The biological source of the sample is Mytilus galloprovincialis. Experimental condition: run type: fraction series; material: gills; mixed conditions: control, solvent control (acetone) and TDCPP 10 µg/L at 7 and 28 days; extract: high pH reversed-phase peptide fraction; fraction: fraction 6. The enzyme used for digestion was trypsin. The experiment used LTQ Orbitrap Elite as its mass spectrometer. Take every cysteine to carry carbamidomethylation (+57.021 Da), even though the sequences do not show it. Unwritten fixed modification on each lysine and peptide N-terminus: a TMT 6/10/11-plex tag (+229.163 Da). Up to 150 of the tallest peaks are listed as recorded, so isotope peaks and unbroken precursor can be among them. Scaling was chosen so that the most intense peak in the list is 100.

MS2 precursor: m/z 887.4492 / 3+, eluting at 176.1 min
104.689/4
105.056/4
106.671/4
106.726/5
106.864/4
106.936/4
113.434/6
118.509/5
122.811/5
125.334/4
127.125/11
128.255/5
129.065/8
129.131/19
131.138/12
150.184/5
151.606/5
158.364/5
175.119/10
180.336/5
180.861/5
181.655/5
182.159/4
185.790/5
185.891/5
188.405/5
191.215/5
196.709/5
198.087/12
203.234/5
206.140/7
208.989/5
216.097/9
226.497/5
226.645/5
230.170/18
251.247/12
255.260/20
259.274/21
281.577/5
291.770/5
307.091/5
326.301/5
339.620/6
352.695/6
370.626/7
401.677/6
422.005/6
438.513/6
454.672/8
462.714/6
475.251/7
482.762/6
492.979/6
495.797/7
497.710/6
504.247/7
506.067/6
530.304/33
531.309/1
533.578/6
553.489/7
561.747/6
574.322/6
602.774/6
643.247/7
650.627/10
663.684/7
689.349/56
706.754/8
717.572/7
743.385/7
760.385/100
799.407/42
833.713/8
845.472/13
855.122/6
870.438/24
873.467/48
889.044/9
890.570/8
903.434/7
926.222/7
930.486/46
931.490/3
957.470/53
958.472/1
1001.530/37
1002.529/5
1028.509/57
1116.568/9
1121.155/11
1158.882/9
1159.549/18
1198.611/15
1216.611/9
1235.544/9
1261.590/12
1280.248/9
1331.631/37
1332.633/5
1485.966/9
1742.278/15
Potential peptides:
1. NMVDAIGANTLATMASAGPDQQVR [99%]
Modifications: only the fixed ones
Share of listed intensity explained: 59%
Bonds covered: 16 of 23
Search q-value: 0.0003
Measured neutral mass: 2659.326 Da
Stretches of unproven order: N1-M2, N9-T10, A12-T13, G18-D20, Q21-V23
Matched peaks: 127.125 = reporter ion | 129.065 = int(GA) | 129.131 = reporter ion | 131.138 = reporter ion | 175.119 = y(1) | 198.087 = int(NT-18) | 216.097 = int(NT) | 230.170 = whole tag | 475.251 = b(2) | 530.304 = y(4) | 531.309 = y(4) isotope | 574.322 = b(3) | 689.349 = b(4) | 760.385 = b(5) | 799.407 = y(7) | 845.472 = a(6) | 870.438 = y(8) | 873.467 = b(6) | 930.486 = b(7) | 931.490 = b(7) isotope | 957.470 = y(9) | 958.472 = y(9) isotope | 1001.530 = b(8) | 1002.529 = b(8) isotope | 1028.509 = y(10) | 1159.549 = y(11) | 1198.611 = b(10)-18 | 1216.611 = b(10) | 1331.631 = y(13) | 1332.633 = y(13) isotope